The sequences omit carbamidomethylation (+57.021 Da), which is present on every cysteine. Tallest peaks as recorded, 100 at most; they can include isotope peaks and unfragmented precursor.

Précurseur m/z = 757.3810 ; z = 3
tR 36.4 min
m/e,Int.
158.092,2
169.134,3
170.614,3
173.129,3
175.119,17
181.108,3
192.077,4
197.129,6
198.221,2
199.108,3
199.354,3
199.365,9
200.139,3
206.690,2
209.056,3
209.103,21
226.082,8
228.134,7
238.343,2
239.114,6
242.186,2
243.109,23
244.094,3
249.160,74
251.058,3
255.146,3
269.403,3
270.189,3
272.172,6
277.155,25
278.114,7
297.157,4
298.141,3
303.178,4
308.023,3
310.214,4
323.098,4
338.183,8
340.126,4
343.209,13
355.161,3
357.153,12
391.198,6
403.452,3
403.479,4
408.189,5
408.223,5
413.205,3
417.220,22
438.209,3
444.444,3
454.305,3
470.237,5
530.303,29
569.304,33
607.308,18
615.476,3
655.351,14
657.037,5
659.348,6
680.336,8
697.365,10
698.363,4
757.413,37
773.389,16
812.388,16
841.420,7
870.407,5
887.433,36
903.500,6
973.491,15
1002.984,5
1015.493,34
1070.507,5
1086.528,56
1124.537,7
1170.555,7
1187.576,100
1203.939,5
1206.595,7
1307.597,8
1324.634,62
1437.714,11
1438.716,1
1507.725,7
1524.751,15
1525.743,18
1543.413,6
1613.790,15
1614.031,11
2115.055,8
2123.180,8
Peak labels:
y1 +R	175.119
y2 +Q	303.178
y3 +N	417.220
y4 +I	530.303
y5 +E	659.348
y6 +N	773.389
y7 +N	887.433
y8 +Q	1015.493
y9 +A	1086.528
y10 +T	1187.576
y11 +H	1324.634
y12 +L	1437.714
y13 +S	1524.751
b2 +LY	277.155
b3 +N	391.198
y1-NH3	158.092
y7-NH3	870.407
y10-NH3	1170.555
y11-NH3	1307.597
y13-NH3	1507.725
y18-NH3++	1070.507
a2	249.160
internal-NI-CO	200.139
internal-NE-H2O	226.082
internal-NI	228.134
internal-HT	239.114
internal-NQ	243.109
internal-NE	244.094
internal-YN	278.114
internal-SLH	338.183
internal-NQN	357.153
internal-HTAQ	438.209
internal-NQNI	470.237
y12 M+1	1438.716
y13 M+1	1525.743
Shortlist:
  LYNQNISLHTAQNNEINQR | 99%
PTMs: none | Theoretical neutral mass: 2269.1200 Da | Intensity explained: 62% | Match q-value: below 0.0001 | Precursor neutral mass: 2269.121 Da | Order not fixed by the main ion series: L1-Y2, Q4-I6

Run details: Species: Schistosoma mansoni. Conditions of this sample: material: esophageal fragment; time: adult, 45 days after mouse infection. Digest: trypsin.